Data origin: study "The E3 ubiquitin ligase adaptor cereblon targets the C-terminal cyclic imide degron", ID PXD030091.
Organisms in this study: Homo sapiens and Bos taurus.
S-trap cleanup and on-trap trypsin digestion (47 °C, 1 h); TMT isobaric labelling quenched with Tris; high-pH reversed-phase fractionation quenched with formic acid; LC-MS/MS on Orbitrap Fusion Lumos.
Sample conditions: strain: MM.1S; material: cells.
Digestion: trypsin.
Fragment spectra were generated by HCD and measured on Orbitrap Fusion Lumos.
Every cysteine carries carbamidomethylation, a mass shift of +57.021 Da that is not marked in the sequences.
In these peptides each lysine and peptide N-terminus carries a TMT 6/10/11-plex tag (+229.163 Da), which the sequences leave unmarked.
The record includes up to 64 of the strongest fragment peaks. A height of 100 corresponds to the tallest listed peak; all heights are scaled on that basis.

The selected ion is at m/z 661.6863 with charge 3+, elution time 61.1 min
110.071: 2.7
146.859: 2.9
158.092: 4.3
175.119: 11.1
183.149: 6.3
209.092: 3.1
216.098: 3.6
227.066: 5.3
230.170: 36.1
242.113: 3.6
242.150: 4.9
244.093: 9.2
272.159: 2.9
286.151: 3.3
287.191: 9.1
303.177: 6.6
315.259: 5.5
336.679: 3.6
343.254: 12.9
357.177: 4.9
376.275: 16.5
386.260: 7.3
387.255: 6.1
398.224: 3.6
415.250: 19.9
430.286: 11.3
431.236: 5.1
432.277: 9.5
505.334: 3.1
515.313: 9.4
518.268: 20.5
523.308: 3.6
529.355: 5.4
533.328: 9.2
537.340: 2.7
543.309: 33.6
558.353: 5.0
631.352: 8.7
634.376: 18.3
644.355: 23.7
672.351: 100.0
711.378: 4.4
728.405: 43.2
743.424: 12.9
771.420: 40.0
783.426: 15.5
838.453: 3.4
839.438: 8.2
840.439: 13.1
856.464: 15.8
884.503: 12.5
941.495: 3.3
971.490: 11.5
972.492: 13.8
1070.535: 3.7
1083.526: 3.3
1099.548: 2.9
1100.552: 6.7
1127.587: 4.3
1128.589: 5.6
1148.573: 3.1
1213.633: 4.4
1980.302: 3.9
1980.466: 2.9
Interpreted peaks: 158.092 [y1-NH3] | 175.119 [y1] | 216.098 [internal SQ] | 230.170 [tag ion] | 242.150 [internal LQ] | 244.093 [internal QD] | 286.151 [y3-NH3] | 287.191 [b1] | 303.177 [y3] | 357.177 [internal QEV] | 387.255 [a2] | 398.224 [b2-NH3] | 415.250 [b2] | 431.236 [y4] | 515.313 [a3] | 518.268 [y5] | 543.309 [b3] | 631.352 [y6] | 644.355 [a4] | 672.351 [b4] | 711.378 [y7-NH3] | 728.405 [y7] | 743.424 [a5] | 771.420 [b5] | 838.453 [y8-H2O] | 839.438 [y8-NH3] | 856.464 [y8] | 884.503 [b6] | 971.490 [y9] | 972.492 [y9 M+1] | 1099.548 [y10] | 1127.587 [b8] | 1128.589 [b8 M+1]
Putative peptide: GQQEVLQDQPLSQGAR
Est. probability: 99%
Formula: C80[13C]4H140N25[15N]O29 | Explained intensity: 71% | Bonds covered: 14 of 15 | Source protein: Integrin beta-7 (ITGB7, P26010) | Stretches of unproven order: G14-A15